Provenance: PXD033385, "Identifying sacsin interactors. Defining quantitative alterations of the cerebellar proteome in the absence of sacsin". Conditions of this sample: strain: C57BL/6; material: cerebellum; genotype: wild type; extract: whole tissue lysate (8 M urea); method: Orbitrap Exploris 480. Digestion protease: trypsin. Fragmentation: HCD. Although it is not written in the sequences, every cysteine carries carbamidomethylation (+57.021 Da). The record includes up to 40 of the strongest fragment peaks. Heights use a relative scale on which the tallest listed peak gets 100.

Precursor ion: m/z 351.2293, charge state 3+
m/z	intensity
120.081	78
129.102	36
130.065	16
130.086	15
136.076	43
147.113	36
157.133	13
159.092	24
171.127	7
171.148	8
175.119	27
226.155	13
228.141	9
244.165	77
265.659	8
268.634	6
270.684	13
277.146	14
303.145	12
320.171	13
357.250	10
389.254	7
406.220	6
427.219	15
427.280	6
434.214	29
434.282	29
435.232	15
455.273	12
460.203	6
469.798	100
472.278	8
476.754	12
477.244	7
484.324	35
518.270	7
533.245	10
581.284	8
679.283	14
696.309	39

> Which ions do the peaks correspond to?
175.119 y1 +R; 484.324 y4 +PIV; 434.282 y7(2+) +NRI; 469.798 y8(2+) +A; 455.273 b4; 228.141 b4(2+); 157.133 a2; 427.280 a4

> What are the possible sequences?
LANRIPIVR (firm, 99%)
Another precursor seems to contribute: YRNFDIPK [z=3] - 147.113 y1; 244.165 y2; 320.171 b2; 357.250 y3; 434.214 b3; 472.278 y4; 581.284 b4; 696.309 b5